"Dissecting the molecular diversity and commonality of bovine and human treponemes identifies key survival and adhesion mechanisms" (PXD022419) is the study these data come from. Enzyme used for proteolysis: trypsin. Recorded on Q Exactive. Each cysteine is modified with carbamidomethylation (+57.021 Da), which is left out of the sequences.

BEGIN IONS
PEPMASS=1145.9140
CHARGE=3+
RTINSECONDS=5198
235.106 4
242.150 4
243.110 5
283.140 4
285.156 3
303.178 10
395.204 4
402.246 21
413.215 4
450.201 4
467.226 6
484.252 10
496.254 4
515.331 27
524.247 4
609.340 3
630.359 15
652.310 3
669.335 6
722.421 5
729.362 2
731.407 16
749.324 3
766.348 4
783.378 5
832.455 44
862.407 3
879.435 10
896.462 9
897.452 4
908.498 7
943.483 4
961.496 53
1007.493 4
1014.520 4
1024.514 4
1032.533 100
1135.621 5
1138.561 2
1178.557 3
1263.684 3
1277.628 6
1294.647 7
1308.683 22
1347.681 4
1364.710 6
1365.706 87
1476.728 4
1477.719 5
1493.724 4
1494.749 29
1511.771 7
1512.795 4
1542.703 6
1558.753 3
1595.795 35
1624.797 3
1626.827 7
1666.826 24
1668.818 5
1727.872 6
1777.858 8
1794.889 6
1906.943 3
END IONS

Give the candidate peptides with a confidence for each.
GLNQAGQNIQNGVSFIQATEGYLAETTDIVQR (0.99)

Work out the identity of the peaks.
y(9) 1032.533; y(12) 1365.706; y(8) 961.496; y(7) 832.455; y(14) 1595.795; y(13) 1494.749; y(4) 515.331; y(15) 1666.826; y(11) 1308.683; y(3) 402.246; y(6) 731.407; y(5) 630.359; b(9)-NH3 879.435; y(2) 303.178; b(5) 484.252; b(9) 896.462; y(16)-NH3 1777.858; b(13) 1294.647; y(16) 1794.889; b(5)-NH3 467.226; b(13)-NH3 1277.628; b(7) 669.335; int. NQ 243.110; y(13)-NH3 1477.719; b(8) 783.378; int. IQ 242.150; b(4) 413.215; b(10) 1024.514; b(6)-NH3 524.247; y(8)-H2O 943.483; b(10)-NH3 1007.493; y(27)^2 1476.728; b(8)-NH3 766.348; b(4)-H2O 395.204; int. SF 235.106; y(9)-H2O 1014.520; y(12)-H2O 1347.681; b(3) 285.156; b(16)-NH3 1624.797; b(7)-NH3 652.310; b(12)-NH3 1178.557; b(11) 1138.561